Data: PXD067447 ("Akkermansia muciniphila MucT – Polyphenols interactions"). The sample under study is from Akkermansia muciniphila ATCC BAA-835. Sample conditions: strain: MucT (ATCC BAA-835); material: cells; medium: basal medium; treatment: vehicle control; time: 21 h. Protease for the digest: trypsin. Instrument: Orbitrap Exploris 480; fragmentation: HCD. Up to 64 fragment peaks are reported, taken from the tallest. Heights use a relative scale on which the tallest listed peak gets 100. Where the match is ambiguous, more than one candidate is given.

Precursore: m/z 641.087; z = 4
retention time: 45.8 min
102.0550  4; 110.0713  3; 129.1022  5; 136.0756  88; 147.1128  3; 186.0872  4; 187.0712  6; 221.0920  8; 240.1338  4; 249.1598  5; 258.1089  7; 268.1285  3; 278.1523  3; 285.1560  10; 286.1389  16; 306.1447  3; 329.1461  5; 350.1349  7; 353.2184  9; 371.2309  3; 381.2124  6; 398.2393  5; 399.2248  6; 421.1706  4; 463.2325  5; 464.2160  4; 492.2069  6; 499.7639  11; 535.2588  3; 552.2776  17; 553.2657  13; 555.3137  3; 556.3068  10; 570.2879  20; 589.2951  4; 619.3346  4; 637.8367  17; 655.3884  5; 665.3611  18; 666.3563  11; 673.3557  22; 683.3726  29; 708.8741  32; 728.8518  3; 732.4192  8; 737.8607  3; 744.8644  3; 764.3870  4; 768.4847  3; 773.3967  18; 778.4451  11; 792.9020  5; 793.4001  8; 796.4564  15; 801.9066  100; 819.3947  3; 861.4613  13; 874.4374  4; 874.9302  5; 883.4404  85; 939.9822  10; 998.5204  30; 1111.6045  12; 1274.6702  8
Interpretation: QGVIGDLLYGEAAYIHELRGQMK, probability 99%
PTMs: none; Chemical formula: C114H181N31O34S; Calculated monoisotopic mass: 2560.3108 Da; Protein match: Glycosyl hydrolase family 109 protein 1 (Amuc_0017, B2UL75); Protein positions: 220-242; Taxon: Akkermansia muciniphila; Neutral mass: 2560.319 Da; Residues whose order the peaks leave open: Q1-G2, G5-D6, G20-Q21
Identified fragments:
- y_14^2, 801.91
- imm. Y, 136.08
- y_15^2, 883.44
- y_12^2, 708.87
- y_8, 998.52
- b_7, 683.37
- y_11^2, 673.36
- b_6, 570.29
- y_13^2, 773.40
- b_7-H2O, 665.36
- y_10^2, 637.84
- b_6-H2O, 552.28
- int(IGD), 286.14
- b_8, 796.46
- y_7, 861.46
- b_6-NH3, 553.27
- y_9, 1111.60
- b_8-H2O, 778.45
- y_8^2, 499.76
- y_9^2, 556.31
- y_16^2, 939.98
- b_3, 285.16
- y_6, 732.42
- y_10, 1274.67
- y_14-NH3^2, 793.40
- int(YG), 221.09
- int(YGE), 350.13
- int(GEA), 258.11
- int(IGDL), 399.22
- int(GE), 187.07
- b_4-NH3, 381.21
- y_1-H2O, 129.10
- y_15-NH3^2, 874.93
- y_14-H2O^2, 792.90
- int(GEAA), 329.15
- b_4, 398.24
- y_4, 463.23
- y_5, 619.33
- imm. E, 102.06
- y_13-H2O^2, 764.39
- y_15-H2O^2, 874.44
- b_2, 186.09
- int(YGEA), 421.17
- y_15^3, 589.30
- b_3-NH3, 268.13
- imm. H, 110.07
- y_1, 147.11
- y_2, 278.15
- int(AAY), 306.14